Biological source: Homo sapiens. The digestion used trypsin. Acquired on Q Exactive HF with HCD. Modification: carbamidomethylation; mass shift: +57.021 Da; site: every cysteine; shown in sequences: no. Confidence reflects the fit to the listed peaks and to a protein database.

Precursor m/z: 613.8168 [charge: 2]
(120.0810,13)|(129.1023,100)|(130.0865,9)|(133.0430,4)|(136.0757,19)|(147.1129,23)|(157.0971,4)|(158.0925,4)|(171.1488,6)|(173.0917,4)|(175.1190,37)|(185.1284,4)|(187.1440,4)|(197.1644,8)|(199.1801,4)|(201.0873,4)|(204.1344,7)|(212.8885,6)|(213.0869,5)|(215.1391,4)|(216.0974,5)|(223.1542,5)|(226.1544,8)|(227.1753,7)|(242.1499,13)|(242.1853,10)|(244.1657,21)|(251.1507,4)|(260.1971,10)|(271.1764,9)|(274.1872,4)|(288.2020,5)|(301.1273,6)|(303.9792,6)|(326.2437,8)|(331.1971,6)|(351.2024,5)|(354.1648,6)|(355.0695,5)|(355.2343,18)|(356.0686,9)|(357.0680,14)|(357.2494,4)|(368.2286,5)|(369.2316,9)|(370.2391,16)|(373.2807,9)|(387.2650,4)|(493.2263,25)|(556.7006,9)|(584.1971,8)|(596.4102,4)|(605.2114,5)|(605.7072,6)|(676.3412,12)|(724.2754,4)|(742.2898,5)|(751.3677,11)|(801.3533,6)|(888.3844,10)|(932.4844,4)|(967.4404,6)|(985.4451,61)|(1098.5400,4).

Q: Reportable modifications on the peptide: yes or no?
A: No, none.

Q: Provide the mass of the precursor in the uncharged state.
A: It is 1225.619 Da, since (m/z − 1.00728) × 2 gives that value.

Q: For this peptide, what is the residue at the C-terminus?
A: Residue: lysine (K).

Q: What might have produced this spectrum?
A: KIPSFCYSPK
Reliability: 99%
Close rivals: none

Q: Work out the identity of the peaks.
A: 120.08 (imm. F), 129.10 (y1-H2O), 130.09 (y1-NH3), 133.04 (imm. C(cam)), 136.08 (imm. Y), 147.11 (y1), 226.15 (y2-H2O), 242.19 (b2), 244.17 (y2), 331.20 (y3), 493.23 (y8++), 742.29 (PSFCYS internal), 801.35 (y6), 888.38 (y7), 967.44 (y8-H2O), 985.45 (y8), 1098.54 (y9)

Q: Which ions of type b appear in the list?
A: b2.

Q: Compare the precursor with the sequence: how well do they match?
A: Theoretical m/z = 613.8155, thus error = +2.0 ppm.

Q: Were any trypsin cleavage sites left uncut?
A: The peptide has 1, after K1.